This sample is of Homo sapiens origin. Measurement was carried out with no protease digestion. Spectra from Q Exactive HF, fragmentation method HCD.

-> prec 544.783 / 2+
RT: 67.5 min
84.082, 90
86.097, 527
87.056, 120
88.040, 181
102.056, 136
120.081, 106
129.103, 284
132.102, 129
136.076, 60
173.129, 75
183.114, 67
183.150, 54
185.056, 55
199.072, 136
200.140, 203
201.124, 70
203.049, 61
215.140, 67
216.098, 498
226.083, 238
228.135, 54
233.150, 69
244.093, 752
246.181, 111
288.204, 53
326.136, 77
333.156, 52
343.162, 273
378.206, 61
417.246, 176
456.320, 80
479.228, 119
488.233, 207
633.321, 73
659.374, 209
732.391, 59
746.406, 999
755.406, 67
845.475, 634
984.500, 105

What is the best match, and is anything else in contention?
NEVSIEERL
How sure: 99%

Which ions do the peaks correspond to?
86.097 is imm L/I | 87.056 is a1 | 102.056 is imm E | 132.102 is y1 | 173.129 is internal-SI-28 | 183.114 is internal-SI-18 | 201.124 is internal-SI | 216.098 is a2 | 226.083 is b2-18 | 244.093 is b2 | 288.204 is y2 | 326.136 is b3-17 | 343.162 is b3 | 417.246 is y3 | 659.374 is y5 | 746.406 is y6 | 845.475 is y7

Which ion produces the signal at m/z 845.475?
That's y7 at m/z 845.475, in other words the last 7 residues (VSIEERL), charge 1+.

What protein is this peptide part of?
WD repeat-containing protein 43 (WDR43, Q15061), residues 434 to 442.